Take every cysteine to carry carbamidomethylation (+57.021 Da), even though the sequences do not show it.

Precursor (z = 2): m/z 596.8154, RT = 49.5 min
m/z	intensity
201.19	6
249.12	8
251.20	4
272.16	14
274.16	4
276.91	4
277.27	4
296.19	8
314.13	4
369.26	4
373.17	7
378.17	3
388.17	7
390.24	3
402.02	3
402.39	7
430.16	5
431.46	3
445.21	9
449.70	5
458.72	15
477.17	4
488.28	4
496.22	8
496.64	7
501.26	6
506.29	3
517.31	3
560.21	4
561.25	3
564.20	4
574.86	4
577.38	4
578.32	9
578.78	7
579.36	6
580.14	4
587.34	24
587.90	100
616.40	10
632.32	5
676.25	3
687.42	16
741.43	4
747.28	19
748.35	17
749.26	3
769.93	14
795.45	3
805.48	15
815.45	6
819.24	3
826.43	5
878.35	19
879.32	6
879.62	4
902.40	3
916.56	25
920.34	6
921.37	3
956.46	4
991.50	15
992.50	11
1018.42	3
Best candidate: LYTQADVQVR 99%
Mods: none; Molecular formula: C52H85N15O17; Calculated mass: 1191.6248 Da; Precursor error: -7.2 ppm; Share of listed intensity explained: 38%; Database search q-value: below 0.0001; Protein: AP-2 complex subunit alpha (AB1Y20_018415, A0AB34JRK4); Protein positions: 521-530; Observed mass: 1191.616 Da
Peak assignments: y2+ +VR (274.16), y3+ +Q (402.39), y5+ +DV (616.40), y6+ +A (687.42), y7+ +Q (815.45), y8+ +T (916.56), y8++ (458.72), b2+ +LY (277.27), b3+ +T (378.17), b4+ +Q (506.29), b5+ +A (577.38), b4-H2O+ (488.28), b8-NH3+ (902.40), a2+ (249.12), parent-H2O++ (587.90)

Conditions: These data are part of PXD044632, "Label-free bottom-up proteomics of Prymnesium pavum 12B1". Organism(s): Prymnesium parvum. Recorded for this sample: strain: 12B1; material: lyophilized cell pellet; extract: tryptic peptides (urea/SDS lysate). Protein cleavage by trypsin. Instrument: Orbitrap Fusion; fragmentation: CID. Fragments were measured at unit resolution, so match them within 0.5 m/z.